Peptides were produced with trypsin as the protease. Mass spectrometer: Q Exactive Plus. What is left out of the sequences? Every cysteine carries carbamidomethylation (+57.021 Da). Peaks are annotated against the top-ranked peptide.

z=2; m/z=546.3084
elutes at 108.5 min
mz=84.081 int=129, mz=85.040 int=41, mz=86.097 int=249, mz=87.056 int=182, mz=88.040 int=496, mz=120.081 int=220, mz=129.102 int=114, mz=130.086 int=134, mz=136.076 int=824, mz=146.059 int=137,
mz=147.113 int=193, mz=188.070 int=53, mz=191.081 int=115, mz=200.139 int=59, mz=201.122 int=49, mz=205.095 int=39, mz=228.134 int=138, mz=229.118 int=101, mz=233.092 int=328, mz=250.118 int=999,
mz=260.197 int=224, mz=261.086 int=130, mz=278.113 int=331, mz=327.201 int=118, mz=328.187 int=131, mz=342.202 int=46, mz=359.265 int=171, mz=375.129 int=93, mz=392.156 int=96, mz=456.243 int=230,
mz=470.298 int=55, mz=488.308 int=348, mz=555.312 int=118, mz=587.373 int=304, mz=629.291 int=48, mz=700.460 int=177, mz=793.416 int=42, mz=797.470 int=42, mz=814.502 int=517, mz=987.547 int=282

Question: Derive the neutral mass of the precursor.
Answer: 1090.602 Da, from (m/z − 1.00728) × 2.

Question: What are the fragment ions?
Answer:
147.113 → y1
260.197 → y2
359.265 → y3
488.308 → y4
587.373 → y5
700.460 → y6
814.502 → y7
278.113 → b2
392.156 → b3
129.102 → y1-H2O
130.086 → y1-NH3
470.298 → y4-H2O
797.470 → y7-NH3
261.086 → b2-NH3
375.129 → b3-NH3
87.056 → a1
250.118 → a2
200.139 → NL-CO internal
201.122 → VE-CO internal
228.134 → NL internal
229.118 → VE internal
327.201 → NLV internal
328.187 → VEV internal
342.202 → LVE internal
456.243 → NLVE internal
84.081 → imm. K-NH3
86.097 → imm. L/I
136.076 → imm. Y

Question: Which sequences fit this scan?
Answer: NYNLVEVLK
Estimated confidence: firm, 99%

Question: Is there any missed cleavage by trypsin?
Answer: Zero.

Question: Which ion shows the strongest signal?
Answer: The peak at m/z 250.118 is the ion a2, which here means the first 2 residues (NY), charge 1+, minus CO.

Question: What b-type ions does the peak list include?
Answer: b2 and b3.

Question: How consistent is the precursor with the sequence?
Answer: Compared with the calculated m/z (546.3084), the error amounts to 0.0 ppm.